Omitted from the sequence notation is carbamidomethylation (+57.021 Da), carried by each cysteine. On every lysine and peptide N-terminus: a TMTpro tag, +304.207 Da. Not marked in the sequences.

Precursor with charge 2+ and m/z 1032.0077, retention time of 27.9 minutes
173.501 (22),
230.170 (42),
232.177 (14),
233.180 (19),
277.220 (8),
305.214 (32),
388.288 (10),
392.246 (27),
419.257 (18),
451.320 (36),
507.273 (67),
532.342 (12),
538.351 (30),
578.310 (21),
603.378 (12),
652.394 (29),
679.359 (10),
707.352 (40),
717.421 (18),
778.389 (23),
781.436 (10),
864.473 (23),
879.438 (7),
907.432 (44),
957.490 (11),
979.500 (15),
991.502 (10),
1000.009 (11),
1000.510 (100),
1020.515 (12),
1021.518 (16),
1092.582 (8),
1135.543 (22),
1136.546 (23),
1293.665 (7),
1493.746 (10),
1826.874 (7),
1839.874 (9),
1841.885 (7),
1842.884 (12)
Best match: SDAEAEIDM[Oxidation]ENSK
Probability: 99%
Molecular formula: C72[13C]14H141N17[15N]4O34S | Calculated monoisotopic mass: 2062.0022 Da | Explained intensity: 57% | Backbone bonds with an ion: 12 of 12 | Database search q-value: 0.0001 | Protein match: Talin 2 (Tln2, D3ZA84) | Protein positions: 847-859 | Taxon: Rattus norvegicus | Observed mass: 2062.001 Da | Order not fixed by the main ion series: none
Peak identities: 451.320 [y1]; 538.351 [y2]; 652.394 [y3]; 781.436 [y4]; 392.246 [b1]; 507.273 [b2]; 578.310 [b3]; 707.352 [b4]; 778.389 [b5]; 907.432 [b6]; 1020.515 [b7]; 1135.543 [b8]; 864.473 [y5-CH4SO]; 979.500 [y6-CH4SO]; 1092.582 [y7-CH4SO]; 679.359 [a4]; 879.438 [a6]; 1000.009 [precursor-CH4SO++]; 305.214 [whole tag]; 1136.546 [b8 iso1]

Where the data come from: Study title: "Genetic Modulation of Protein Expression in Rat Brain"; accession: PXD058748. The specimen is from Rattus norvegicus. The sample was digested using trypsin. Measured on Orbitrap Fusion (HCD).